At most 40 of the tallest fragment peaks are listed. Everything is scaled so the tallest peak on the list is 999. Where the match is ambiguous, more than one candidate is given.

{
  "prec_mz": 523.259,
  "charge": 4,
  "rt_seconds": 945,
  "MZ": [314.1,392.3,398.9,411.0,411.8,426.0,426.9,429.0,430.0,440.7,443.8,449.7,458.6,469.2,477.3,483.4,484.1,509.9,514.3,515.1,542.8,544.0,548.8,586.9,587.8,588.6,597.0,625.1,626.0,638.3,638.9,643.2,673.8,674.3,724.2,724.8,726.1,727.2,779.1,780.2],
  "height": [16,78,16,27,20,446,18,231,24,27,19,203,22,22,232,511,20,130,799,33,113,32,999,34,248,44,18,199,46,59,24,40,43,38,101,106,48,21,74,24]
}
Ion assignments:
m/z 587.8: y10++
m/z 638.3: y11++
m/z 426.0: y11+++
m/z 724.8: y13++
m/z 483.4: y13+++
m/z 548.8: y15+++
m/z 643.2: b6+
m/z 449.7: y12+++ or b9-H2O++
Assignment: ESDDPVTATPSQLKPDHPR, 0.99
PTMs: none
Formula: C88H140N26O33
Explained intensity: 50%
Specificity: one end was not made by the enzyme

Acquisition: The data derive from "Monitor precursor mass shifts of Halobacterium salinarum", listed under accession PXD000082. Species in the dataset: Halobacterium salinarum and Homo sapiens. Sample details: strain: NRC-1; material: gas vesicle-depleted cell lysate; medium: complex Halobacterium medium with trace metals (CM+). Digestion of the proteins employed trypsin. The mass spectrometer used was LTQ Orbitrap, with CID as the fragmentation method. Fragment m/z values are accurate only to about 0.5.